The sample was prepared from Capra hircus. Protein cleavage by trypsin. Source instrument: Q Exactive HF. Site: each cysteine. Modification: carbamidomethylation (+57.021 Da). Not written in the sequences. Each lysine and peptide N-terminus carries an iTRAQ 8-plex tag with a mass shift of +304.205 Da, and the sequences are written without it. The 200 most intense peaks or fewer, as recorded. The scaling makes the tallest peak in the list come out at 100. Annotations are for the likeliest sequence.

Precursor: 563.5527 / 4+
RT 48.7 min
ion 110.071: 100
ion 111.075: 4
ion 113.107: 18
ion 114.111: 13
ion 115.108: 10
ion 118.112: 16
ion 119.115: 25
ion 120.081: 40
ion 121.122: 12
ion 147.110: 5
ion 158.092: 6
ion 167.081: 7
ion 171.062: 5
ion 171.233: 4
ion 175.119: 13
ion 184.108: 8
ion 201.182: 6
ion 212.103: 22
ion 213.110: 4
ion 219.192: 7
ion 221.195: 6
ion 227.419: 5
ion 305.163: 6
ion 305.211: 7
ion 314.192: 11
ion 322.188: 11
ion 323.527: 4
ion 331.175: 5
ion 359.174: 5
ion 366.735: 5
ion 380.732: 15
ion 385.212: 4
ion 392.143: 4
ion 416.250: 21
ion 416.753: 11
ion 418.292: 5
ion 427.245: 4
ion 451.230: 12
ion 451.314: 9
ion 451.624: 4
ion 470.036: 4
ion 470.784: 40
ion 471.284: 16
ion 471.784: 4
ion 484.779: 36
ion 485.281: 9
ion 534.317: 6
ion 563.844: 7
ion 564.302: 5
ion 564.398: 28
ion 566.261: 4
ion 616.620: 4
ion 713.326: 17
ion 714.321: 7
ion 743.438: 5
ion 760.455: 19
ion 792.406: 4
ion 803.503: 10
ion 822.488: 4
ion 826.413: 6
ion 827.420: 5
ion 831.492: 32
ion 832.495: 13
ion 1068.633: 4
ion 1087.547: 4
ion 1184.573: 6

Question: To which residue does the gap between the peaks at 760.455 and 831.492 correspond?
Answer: The two peaks differ by 71.037; this matches alanine (A), residue mass 71.037.

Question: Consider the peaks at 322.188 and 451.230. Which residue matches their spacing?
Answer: A difference of 129.042 is observed; it matches glutamate (E), residue mass 129.043.

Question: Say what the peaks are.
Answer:
175.119 y_1 +R
322.188 y_2 +F
451.230 y_3 +E
566.261 y_4 +D
713.326 y_5 +F
826.413 y_6 +I
1184.573 y_9 +PNF
760.455 b_4
380.732 b_4^2
831.492 b_5 +A
416.250 b_5^2
484.779 b_6^2 +H
323.527 b_6^3
534.317 b_7^2 +V
158.092 y_1-17
305.163 y_2-17
743.438 b_4-17
803.503 a_5
184.108 internal PN-28
212.103 internal PN
359.174 internal PNF
392.143 internal FDE
110.071 H immonium
305.211 whole tag
113.107 reporter
114.111 reporter
115.108 reporter
118.112 reporter
119.115 reporter
121.122 reporter
111.075 H immonium iso1
416.753 b_5^2 iso1
485.281 b_6^2 iso1
827.420 y_6 iso1
832.495 b_5 iso1

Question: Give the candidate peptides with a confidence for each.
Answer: RVAEAHVPNFIFDEFR (0.99)

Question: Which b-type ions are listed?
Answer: b4, b5, b6 and b7.